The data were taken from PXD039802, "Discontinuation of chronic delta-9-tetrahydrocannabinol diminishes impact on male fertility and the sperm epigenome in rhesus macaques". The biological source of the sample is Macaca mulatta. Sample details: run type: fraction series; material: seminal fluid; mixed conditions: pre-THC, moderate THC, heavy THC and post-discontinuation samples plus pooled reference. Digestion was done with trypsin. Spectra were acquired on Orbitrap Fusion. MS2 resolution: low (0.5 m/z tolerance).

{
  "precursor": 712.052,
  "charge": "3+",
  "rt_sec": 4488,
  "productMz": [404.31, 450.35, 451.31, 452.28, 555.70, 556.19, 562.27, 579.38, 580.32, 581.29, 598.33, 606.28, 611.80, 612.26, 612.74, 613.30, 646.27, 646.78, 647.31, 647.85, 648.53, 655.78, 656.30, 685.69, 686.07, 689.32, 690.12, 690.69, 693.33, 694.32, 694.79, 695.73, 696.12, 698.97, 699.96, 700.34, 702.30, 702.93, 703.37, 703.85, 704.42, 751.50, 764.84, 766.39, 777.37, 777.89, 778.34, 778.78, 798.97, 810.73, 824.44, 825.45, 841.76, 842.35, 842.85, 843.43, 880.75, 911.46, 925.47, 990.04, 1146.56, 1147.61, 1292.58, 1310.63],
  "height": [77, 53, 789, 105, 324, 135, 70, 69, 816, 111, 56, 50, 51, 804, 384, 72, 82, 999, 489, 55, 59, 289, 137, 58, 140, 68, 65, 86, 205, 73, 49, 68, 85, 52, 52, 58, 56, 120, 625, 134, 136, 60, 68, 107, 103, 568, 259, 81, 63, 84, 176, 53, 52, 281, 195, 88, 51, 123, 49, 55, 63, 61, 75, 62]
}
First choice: [TMTpro]-VTTNQDM[Oxidation]LSIMEK[TMTpro] (firm, 99%)
Modifications: a TMTpro tag on the N-terminus, oxidation on M7 and a TMTpro tag on K13 | Elemental formula: C78[13C]14H158N18[15N]4O30S2 | Monoisotopic mass: 2133.1307 Da | Backbone bonds with an ion: 7 of 12 | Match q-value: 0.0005 | Measured neutral mass: 2133.134 Da
Fragment assignments: 404.31 = b1, 451.31 = y1, 452.28 = y1 isotope, 555.70 = b7(2+), 562.27 = y2-18, 580.32 = y2, 581.29 = y2 isotope, 606.28 = b3, 612.26 = b8(2+), 646.78 = b9-18(2+), 655.78 = b9(2+), 693.33 = y3-18, 702.30 = b4-18, 703.37 = b10-18(2+) or b4-17, 764.84 = y10(2+), 777.89 = b11(2+), 824.44 = y4, 825.45 = y4 isotope, 842.35 = b12(2+), 911.46 = y5, 1292.58 = b9-18, 1310.63 = b9